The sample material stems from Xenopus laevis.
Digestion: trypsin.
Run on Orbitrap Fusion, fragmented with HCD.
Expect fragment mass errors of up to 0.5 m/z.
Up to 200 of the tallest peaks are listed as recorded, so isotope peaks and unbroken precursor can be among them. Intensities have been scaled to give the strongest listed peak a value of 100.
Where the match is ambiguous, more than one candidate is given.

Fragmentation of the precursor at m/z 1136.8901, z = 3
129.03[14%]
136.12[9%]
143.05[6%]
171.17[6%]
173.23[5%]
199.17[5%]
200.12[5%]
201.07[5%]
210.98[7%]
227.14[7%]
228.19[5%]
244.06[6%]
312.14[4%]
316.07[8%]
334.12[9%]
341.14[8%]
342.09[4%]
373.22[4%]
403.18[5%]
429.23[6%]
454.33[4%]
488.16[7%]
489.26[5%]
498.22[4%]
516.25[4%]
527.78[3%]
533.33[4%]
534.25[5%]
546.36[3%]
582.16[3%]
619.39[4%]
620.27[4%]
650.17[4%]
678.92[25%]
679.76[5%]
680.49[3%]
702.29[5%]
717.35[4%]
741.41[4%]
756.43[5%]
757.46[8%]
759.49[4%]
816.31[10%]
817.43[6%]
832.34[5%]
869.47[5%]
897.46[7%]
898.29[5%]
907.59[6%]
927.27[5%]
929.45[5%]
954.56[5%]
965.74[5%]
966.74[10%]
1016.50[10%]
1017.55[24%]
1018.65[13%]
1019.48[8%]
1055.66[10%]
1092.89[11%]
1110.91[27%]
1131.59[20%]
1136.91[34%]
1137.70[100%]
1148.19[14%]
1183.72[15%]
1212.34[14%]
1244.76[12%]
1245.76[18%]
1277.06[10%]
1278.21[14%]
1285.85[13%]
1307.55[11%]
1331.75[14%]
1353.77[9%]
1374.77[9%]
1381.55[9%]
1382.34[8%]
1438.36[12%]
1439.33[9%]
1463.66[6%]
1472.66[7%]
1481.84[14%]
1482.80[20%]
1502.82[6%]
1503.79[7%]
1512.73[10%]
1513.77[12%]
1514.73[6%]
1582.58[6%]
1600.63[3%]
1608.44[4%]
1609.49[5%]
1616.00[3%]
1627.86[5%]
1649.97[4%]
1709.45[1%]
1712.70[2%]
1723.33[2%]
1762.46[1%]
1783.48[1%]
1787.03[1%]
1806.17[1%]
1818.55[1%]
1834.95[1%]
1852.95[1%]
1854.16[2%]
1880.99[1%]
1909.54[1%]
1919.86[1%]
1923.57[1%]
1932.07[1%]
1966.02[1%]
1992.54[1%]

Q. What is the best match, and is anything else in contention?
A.
#1 DMSISNTTMDEFRQHLQTTGVSLGGVDLTVR | 99%

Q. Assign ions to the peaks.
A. 488.16 y4, 702.29 y6, 759.49 y7, 816.31 y8, 929.45 y9, 1016.50 y10, 1374.77 y14, 1502.82 y15, 1616.00 y16, 1880.99 y18, 1092.89 y20++, 1381.55 y25++, 1438.36 y26++, 1481.84 y27++, 334.12 b3, 534.25 b5, 897.46 b15++, 741.41 y7-H2O, 316.07 b3-H2O, 429.23 b4-H2O, 516.25 b5-H2O, 832.34 b8-H2O, 817.43 y8 M+1, 1503.79 y15 M+1

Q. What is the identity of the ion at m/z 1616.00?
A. That's y16 at m/z 1616.00, in other words the last 16 residues (LQTTGVSLGGVDLTVR), charge 1+.

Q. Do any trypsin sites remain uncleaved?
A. Yes: after R13 (1 in all).